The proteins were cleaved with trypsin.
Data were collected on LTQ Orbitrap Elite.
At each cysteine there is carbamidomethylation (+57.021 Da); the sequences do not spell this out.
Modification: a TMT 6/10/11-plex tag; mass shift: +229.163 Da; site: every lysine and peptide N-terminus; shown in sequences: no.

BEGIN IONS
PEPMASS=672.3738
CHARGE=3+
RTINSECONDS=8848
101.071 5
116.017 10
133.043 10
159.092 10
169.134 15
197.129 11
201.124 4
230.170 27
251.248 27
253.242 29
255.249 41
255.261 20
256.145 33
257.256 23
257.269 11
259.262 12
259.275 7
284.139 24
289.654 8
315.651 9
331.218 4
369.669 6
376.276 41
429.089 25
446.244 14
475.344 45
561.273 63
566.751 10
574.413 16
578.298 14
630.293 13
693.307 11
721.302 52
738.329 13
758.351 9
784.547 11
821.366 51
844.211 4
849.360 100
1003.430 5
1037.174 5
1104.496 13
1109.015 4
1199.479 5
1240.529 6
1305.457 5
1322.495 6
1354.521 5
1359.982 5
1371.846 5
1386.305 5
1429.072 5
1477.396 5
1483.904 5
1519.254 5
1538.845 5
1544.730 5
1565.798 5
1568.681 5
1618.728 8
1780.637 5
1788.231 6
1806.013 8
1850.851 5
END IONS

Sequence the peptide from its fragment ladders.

The precursor, m/z 672.3738 with charge state 3+, has neutral mass 2014.100 Da.

y ladder as read from the C-terminus, with water plus a proton (19.018) as the base:
y1 376.276: +357.258 = K(+229.16)
y2 475.344: +99.068 = V
y3 574.413: +99.069 = V
y5 784.547: +210.134 = possibly L/I + P
The whole peptide (MH+) lies 1230.56 above the last y ion, matching an open gap

b fragments, read from the N-terminus, starting with one proton (1.007):
b1 331.218: +330.211 = T with the terminal +229.16
b2 446.244: +115.026 = D
b3 561.273: +115.029 = D
b4 721.302: +160.029 = C(+57.02)
b5 849.360: +128.058 = Q

Between the cleavages of b 849.360 and y 784.547, by the precursor mass: 382.21 = an open gap

From these steps alone: TDDCQ[gap 382.21][gap 210.134]VVK.

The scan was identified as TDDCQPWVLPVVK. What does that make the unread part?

- PWV: calculated 382.200, observed 382.21
- LP: calculated 210.137, observed 210.134
Total: 2014.096 Da calculated, 2014.100 Da from the precursor.

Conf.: very high, 99%
Assignments:
  849.360 b5
  561.273 b3
  721.302 b4
  821.366 a5
  475.344 y2
  376.276 y1
  230.170 whole tag
  574.413 y3
  446.244 b2
  784.547 y5
  693.307 a4
  159.092 imm(W)
  133.043 imm(C(cam))
  101.071 imm(Q)
  331.218 b1